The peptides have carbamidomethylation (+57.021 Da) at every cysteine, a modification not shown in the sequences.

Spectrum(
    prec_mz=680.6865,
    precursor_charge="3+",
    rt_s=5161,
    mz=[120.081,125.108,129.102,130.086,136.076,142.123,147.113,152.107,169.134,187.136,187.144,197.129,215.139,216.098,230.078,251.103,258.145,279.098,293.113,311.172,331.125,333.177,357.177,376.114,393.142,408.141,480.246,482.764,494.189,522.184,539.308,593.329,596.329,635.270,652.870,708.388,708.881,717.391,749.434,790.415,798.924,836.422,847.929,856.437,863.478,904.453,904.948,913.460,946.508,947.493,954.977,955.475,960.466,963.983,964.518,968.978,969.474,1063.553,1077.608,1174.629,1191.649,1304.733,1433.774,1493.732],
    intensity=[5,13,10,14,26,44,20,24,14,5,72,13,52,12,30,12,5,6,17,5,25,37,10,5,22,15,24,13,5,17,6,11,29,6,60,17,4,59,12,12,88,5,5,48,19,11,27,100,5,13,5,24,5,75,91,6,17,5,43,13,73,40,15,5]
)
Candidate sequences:
  LTNDYELNITNRLFGEK - 0.99
Modified residues: none | Bonds covered: 15 of 16 | Order not fixed by the main ion series: G15-E16
Identified fragments: [(913.460, "y15 2+"), (964.518, "y8"), (798.924, "y13 2+"), (963.983, "y16 2+"), (1191.649, "y10"), (187.144, "a2"), (652.870, "y11 2+"), (717.391, "y12 2+"), (215.139, "b2"), (856.437, "y14 2+"), (1077.608, "y9"), (1304.733, "y11"), (333.177, "y3"), (230.078, "internal ND"), (596.329, "y10 2+"), (904.948, "y15-NH3 2+"), (136.076, "imm Y"), (331.125, "internal TND"), (955.475, "y16-NH3 2+"), (480.246, "y4"), (393.142, "internal NDY"), (147.113, "y1"), (863.478, "y7"), (522.184, "internal NDYE"), (708.388, "y12-H2O 2+"), (293.113, "internal YE"), (408.141, "internal DYE"), (1433.774, "y12"), (130.086, "y1-NH3"), (197.129, "b2-H2O"), (947.493, "y8-NH3"), (482.764, "y8 2+"), (1174.629, "y10-NH3"), (790.415, "y13-NH3 2+"), (749.434, "y6"), (216.098, "internal TN"), (251.103, "internal DY-CO"), (593.329, "y5"), (904.453, "y15-H2O 2+"), (129.102, "y1-H2O"), (357.177, "internal ELN"), (279.098, "internal DY"), (539.308, "y9 2+"), (494.189, "internal TNDY"), (847.929, "y14-NH3 2+"), (954.977, "y16-H2O 2+"), (946.508, "y8-H2O"), (120.081, "imm F"), (311.172, "b3-H2O"), (258.145, "y2-H2O"), (708.881, "y12-NH3 2+")]

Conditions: Derived from Homo sapiens. Sample conditions: material: saliva; clinical group: healthy. Digest: trypsin. Acquired with HCD fragmentation.